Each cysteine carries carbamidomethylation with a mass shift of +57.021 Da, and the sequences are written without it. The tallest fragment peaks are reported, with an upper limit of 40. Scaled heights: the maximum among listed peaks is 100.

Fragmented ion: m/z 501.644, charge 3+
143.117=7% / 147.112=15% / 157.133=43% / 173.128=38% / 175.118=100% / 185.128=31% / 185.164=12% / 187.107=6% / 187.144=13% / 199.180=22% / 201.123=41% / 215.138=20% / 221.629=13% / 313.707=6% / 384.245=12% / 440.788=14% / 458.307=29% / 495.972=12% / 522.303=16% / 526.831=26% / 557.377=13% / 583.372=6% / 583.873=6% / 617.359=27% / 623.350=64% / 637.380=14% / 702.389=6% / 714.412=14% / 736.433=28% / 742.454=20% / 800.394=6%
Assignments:
| m/z | ion |
|---|---|
| 175.12 | y1 +R |
| 522.30 | y4 +AIY |
| 623.35 | y5 +T |
| 736.43 | y6 +L |
| 221.63 | b3^2+ +RRE |
| 384.25 | b6^2+ +VLL |
| 440.79 | b7^2+ +L |
| 526.83 | b9^2+ +TA |
| 583.37 | b10^2+ +I |
| 637.38 | b5-17 |
| 495.97 | parent-17^3+ |
| 157.13 | int. AI-28 |
| 185.13 | int. AI |
| 187.14 | int. LT-28 |
| 215.14 | int. LT |
| 583.87 | b10^2+ isotope |
Candidate peptides:
* RREVLLLTAIYR: high
Mods: none | Elemental formula: C68H119N21O17 | Intensity explained: 61% | Backbone bonds with an ion: 7 of 11 | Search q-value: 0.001 | Measured neutral mass: 1501.910 Da

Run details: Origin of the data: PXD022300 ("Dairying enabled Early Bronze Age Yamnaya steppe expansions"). Ancient dental calculus from individuals of the western Eurasian steppe, from the Eneolithic to the Late Bronze Age, was analysed by shotgun palaeoproteomics. The aim was to detect dietary milk proteins and their animal source, and to test whether dairying began at the start of the Early Bronze Age. Each run is one individual's calculus extract. Sample details: organism: Homo sapiens; material: dental calculus (ancient). The proteins underwent trypsin digestion. Instrument used: Q Exactive HF.